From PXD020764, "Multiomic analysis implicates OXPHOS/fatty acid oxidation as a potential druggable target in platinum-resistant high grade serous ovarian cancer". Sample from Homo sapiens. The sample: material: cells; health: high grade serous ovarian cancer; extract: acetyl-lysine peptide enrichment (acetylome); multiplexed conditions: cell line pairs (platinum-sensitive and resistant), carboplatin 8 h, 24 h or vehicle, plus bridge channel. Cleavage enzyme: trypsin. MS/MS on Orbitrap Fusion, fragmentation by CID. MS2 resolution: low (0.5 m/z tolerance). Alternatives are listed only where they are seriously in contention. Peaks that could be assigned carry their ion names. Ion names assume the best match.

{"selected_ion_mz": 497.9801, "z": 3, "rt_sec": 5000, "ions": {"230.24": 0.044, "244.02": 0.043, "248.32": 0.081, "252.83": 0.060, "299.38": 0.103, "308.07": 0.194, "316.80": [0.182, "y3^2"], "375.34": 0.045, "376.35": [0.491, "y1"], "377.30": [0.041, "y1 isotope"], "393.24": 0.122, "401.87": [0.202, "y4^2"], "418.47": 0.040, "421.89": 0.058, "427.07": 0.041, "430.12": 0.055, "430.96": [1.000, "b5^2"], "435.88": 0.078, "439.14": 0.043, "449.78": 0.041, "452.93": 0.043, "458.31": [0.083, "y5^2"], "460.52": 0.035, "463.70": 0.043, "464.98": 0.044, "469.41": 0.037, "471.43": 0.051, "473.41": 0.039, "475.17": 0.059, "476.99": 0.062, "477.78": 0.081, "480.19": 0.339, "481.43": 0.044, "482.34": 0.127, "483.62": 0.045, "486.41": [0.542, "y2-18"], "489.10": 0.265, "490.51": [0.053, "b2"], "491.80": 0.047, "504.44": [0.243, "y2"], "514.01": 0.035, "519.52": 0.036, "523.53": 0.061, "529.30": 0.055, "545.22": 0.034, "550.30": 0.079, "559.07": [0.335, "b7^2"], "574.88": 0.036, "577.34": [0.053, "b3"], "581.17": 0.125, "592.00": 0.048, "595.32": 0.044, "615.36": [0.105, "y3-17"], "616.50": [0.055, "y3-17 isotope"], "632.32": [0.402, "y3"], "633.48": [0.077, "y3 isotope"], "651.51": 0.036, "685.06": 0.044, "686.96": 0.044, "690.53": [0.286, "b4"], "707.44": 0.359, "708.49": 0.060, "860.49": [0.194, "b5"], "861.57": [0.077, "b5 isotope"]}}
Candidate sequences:
  [TMT6plex]-LFSLK[Acetyl]QQK[TMT6plex], almost certain, 98%
Backbone bonds with an ion: 6 of 7; From protein: NEDD8-conjugating enzyme Ubc12 (UBE2M, P61081); Protein positions: 4-11; Neutral mass: 1490.918 Da; Order not fixed by the main ion series: L1-F2